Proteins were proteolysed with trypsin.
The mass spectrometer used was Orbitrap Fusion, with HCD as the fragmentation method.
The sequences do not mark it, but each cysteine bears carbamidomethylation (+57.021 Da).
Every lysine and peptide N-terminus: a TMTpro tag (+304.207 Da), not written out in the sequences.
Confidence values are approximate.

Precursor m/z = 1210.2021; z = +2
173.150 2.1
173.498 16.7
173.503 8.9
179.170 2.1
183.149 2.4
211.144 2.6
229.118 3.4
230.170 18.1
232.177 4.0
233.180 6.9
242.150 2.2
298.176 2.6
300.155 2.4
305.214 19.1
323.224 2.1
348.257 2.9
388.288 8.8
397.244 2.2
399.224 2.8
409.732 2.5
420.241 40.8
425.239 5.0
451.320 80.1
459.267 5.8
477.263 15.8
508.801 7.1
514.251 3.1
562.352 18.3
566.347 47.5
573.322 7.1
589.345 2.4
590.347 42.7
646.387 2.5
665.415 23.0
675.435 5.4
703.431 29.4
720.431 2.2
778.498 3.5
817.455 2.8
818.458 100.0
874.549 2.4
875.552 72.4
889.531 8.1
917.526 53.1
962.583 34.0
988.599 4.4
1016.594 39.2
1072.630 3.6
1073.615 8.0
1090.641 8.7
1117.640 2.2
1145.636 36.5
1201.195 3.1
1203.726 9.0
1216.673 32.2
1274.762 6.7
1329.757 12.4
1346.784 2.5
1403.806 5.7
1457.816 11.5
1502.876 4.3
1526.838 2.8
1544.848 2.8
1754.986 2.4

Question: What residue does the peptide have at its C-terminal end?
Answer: Lysine, written K.

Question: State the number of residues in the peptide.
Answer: 17 residues in total.

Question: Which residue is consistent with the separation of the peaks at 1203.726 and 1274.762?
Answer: The spacing of 71.036 matches alanine (A), whose residue mass is 71.037.

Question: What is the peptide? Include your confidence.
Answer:
* DGLLDVVEALQSPLVDK (prob. 99%)

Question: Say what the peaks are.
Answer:
b_5: 818.458
y_1: 451.320
y_5: 875.552
b_6: 917.526
y_2: 566.347
b_3: 590.347
b_1: 420.241
b_7: 1016.594
b_8: 1145.636
y_6: 962.583
b_9: 1216.673
b_4: 703.431
y_3: 665.415
tag ion: 305.214
a_3: 562.352
b_2: 477.263
b_10: 1329.757
b_11: 1457.816
y_8: 1203.726
y_7: 1090.641
a_6: 889.531
y_7-NH3: 1073.615
y_9: 1274.762
y_10: 1403.806
a_4: 675.435
internal PLVD: 425.239
a_7: 988.599
y_11: 1502.876
y_7-H2O: 1072.630
y_4: 778.498
internal LD: 229.118
prec-H2O 2+: 1201.195
b_12: 1544.848
b_12-H2O: 1526.838
internal GLLD: 399.224
internal PL: 211.144
internal SPL: 298.176
internal PL-CO: 183.149
b_14: 1754.986
internal VEA: 300.155
a_8: 1117.640
internal SPLV: 397.244
internal LQ: 242.150